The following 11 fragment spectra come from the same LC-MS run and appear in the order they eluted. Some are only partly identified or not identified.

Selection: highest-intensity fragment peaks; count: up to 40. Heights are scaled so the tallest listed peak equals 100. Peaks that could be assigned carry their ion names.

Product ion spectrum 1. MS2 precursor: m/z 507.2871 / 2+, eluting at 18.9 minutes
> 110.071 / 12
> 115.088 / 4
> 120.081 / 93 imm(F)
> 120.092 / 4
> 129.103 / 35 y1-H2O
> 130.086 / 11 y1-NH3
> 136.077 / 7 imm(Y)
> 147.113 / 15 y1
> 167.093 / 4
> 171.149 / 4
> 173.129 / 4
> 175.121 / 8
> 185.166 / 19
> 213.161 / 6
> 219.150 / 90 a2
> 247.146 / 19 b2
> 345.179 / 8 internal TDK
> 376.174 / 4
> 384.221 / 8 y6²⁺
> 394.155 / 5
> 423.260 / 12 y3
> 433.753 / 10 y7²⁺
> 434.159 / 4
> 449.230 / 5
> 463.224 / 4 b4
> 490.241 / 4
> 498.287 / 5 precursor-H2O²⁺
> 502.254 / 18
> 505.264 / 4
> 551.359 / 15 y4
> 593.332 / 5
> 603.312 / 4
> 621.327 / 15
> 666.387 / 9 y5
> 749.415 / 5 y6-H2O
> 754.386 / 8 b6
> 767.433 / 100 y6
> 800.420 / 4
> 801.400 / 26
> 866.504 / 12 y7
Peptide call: FVTDKYLK (prob. 99%)
Protein match: sulfate adenylyltransferase (SAMN02745219_03055, A0A1M6L4S9); Cleavage: one end was not made by the enzyme

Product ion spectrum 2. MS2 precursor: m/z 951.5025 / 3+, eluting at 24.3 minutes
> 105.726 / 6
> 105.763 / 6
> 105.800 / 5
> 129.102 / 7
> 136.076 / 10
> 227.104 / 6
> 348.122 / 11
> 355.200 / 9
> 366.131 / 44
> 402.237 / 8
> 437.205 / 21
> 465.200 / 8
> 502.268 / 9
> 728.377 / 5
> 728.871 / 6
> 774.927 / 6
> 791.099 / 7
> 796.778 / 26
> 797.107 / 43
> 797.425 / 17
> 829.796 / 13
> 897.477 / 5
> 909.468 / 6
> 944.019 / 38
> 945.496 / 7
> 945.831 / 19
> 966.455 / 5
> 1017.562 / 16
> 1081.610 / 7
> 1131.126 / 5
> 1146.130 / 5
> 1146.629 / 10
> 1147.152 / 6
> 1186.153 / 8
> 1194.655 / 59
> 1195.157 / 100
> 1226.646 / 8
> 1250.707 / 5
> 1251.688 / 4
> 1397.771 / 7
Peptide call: none found

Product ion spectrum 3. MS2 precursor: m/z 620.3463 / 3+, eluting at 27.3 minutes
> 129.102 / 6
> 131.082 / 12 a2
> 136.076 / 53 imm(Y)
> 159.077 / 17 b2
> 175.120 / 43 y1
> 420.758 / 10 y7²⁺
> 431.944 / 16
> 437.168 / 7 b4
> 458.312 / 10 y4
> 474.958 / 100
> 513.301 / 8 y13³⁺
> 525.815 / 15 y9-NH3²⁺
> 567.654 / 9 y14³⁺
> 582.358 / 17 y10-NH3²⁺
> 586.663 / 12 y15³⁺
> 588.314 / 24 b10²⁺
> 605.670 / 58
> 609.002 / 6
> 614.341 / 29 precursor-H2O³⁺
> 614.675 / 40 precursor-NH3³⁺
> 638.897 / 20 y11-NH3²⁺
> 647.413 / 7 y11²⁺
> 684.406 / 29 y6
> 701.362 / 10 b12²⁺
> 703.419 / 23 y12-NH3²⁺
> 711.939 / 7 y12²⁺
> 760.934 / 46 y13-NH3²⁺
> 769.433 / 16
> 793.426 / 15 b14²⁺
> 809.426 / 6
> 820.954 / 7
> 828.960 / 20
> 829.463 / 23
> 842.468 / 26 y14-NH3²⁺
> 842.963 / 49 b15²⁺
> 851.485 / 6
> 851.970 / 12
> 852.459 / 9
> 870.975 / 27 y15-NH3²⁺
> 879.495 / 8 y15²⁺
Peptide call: TGYDELLARRPELAVR (prob. 99%)
Protein match: Large ribosomal subunit protein uL13 (rplM, A0A1M6GB11); Cleavage: one end was not made by the enzyme

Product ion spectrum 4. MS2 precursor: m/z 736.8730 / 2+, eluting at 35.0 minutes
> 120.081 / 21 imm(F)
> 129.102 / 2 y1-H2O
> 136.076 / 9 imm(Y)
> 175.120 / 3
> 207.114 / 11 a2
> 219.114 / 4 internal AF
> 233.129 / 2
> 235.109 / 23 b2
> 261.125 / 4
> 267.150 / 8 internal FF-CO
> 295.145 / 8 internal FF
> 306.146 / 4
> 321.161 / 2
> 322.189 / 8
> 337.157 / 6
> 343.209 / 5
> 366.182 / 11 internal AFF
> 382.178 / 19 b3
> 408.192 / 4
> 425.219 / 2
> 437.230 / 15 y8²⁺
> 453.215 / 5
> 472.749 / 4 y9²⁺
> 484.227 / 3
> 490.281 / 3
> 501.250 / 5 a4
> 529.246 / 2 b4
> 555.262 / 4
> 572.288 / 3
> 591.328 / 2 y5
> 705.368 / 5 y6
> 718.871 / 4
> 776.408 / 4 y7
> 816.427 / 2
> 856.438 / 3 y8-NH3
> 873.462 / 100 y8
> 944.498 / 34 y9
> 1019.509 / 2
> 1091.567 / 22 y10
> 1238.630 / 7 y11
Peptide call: YAFFAPANT[Formyl]FPAK (prob. 85%)
Protein match: TRAP-type C4-dicarboxylate transport system, substrate-binding protein (SAMN02745219_00230, A0A1M6APT6)

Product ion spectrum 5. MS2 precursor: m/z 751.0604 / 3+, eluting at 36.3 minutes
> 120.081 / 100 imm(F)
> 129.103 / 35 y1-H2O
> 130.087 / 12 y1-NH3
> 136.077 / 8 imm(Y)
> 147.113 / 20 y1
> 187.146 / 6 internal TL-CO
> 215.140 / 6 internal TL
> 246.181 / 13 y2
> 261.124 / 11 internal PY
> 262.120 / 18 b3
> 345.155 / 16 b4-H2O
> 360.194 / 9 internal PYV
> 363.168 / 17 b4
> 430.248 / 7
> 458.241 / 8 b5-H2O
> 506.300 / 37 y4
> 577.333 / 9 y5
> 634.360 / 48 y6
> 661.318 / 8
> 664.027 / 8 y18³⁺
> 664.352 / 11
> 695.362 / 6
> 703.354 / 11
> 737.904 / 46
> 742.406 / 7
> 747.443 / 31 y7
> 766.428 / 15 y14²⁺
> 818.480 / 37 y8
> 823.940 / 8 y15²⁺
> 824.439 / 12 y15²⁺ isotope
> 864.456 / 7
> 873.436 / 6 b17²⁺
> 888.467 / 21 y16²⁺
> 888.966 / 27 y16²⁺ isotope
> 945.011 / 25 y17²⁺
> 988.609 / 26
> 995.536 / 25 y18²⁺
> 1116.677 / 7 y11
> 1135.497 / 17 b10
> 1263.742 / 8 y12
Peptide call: GGFTLEDHMFKGLAIGAPYVK (prob. 99%)
Protein match: Glutamate synthase domain-containing protein 2 (SAMN02745219_02632, A0A1M6JKA8); Cleavage: one end was not made by the enzyme

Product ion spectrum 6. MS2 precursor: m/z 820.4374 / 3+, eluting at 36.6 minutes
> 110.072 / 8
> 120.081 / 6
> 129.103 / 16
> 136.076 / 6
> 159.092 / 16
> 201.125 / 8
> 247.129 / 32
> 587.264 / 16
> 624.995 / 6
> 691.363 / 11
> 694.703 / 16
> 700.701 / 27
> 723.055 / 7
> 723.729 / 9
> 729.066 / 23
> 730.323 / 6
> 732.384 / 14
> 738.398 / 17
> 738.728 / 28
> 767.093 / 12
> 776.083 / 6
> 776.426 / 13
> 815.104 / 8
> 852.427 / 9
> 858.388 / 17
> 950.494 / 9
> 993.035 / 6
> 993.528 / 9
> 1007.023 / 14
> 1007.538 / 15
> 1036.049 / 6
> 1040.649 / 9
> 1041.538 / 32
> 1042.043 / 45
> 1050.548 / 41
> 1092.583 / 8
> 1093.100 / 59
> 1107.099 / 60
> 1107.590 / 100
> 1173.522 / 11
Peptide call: unknown

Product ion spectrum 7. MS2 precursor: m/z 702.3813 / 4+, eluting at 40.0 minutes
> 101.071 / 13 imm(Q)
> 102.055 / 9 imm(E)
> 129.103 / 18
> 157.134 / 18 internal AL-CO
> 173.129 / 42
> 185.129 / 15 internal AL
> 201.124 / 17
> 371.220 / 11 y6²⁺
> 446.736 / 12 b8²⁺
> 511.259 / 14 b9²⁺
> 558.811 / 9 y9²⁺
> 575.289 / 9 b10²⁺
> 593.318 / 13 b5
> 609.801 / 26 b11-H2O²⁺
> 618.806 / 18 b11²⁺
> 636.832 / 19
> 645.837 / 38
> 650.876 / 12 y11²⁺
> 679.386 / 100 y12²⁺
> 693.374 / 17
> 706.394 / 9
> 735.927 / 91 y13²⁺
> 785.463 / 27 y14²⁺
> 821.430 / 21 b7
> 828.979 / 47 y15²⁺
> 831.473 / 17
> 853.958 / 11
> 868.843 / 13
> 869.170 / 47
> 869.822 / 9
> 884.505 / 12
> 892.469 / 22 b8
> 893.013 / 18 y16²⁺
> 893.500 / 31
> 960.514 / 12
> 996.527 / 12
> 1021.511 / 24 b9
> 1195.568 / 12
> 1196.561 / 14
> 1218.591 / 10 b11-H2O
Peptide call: RPPQNIDAEQSVLGALFLDREAIPR with an M+1 precursor (prob. 98%)
Protein match: Replicative DNA helicase (SAMN02745219_00818, A0A1M6D4N8)

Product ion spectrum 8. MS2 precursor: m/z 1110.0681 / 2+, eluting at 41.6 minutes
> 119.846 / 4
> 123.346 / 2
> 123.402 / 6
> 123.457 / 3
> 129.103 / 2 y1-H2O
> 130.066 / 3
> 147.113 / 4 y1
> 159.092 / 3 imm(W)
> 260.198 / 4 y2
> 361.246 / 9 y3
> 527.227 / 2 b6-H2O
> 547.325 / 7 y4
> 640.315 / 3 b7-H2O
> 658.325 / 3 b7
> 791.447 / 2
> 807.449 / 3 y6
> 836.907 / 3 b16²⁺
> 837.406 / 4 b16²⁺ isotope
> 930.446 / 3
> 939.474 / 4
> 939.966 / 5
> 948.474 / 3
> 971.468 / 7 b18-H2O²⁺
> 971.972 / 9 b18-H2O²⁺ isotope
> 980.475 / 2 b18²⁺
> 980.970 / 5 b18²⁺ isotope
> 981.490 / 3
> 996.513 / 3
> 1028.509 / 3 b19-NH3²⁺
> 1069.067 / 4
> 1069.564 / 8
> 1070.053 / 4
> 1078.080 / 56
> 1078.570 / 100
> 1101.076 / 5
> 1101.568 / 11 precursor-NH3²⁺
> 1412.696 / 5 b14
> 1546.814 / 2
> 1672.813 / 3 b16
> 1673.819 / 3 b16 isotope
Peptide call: PMGASTIPLRGSEDIM[Oxidation]WTIK (prob. 90%)
Protein match: Dissimilatory adenylylsulfate reductase beta subunit (SAMN02745219_03057, A0A1M6L4Y0); Cleavage: one end was not made by the enzyme

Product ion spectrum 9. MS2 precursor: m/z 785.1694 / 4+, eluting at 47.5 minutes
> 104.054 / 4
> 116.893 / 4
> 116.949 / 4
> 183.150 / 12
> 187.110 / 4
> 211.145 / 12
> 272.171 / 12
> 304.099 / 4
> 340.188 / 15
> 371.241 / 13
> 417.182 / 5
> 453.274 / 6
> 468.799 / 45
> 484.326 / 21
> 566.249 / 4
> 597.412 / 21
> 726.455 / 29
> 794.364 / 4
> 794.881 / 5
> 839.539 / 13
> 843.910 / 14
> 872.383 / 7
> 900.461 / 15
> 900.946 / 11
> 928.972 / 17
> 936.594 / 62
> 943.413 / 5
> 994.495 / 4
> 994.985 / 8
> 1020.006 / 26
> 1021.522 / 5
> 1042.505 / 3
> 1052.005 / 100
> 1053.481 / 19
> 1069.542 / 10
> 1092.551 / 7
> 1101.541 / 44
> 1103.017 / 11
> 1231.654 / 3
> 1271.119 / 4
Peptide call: not identified

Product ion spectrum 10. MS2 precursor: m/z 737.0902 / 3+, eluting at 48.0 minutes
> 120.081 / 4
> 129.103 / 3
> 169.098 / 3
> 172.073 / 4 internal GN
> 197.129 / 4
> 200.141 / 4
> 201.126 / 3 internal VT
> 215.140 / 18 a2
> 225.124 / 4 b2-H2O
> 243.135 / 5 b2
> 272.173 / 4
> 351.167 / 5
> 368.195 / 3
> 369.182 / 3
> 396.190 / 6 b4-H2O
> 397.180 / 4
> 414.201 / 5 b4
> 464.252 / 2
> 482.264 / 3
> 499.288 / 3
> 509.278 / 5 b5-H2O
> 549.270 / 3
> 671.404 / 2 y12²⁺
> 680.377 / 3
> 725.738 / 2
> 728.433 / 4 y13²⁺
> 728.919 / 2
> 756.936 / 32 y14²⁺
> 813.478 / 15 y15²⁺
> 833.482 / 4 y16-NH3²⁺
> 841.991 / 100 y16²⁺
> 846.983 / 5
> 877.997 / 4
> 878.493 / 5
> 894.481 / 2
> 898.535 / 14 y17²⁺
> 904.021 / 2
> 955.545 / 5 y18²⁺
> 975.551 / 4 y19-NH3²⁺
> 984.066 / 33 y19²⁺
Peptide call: E[Methyl]VGNIGLGNAVTSLAQLINRR (prob. 40%)

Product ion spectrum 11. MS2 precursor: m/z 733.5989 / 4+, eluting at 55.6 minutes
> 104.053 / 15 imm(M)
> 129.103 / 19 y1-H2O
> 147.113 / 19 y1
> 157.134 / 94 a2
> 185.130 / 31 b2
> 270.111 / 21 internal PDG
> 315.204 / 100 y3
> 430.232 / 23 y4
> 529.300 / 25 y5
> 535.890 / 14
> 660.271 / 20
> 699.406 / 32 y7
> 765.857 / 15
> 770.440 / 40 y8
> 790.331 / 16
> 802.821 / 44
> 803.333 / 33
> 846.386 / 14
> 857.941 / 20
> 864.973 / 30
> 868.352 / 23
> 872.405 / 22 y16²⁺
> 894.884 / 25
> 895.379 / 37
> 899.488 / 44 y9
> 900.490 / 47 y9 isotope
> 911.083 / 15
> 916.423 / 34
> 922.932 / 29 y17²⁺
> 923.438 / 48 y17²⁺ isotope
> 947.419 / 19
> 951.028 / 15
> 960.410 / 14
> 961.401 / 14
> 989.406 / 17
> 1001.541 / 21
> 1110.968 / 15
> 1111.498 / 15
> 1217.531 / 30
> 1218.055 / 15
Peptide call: ALPDGMGFNALTGEYVNMIEAGIVDPAK plus a calcium ion in place of two protons (+37.947 Da), site not determined (prob. 40%)

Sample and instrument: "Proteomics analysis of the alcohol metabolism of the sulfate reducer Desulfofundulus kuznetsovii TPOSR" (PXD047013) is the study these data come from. The sample was taken from Desulfofundulus sp. TPOSR. Recorded for this sample: strain: TPOSR (DSM 110707); genome: GCF_011393055.1; material: cells; treatment: lactate (20 mM) as electron donor; time: mid-exponential phase. The peptides result from digestion with trypsin. Spectra from Orbitrap Exploris 480, fragmentation method HCD.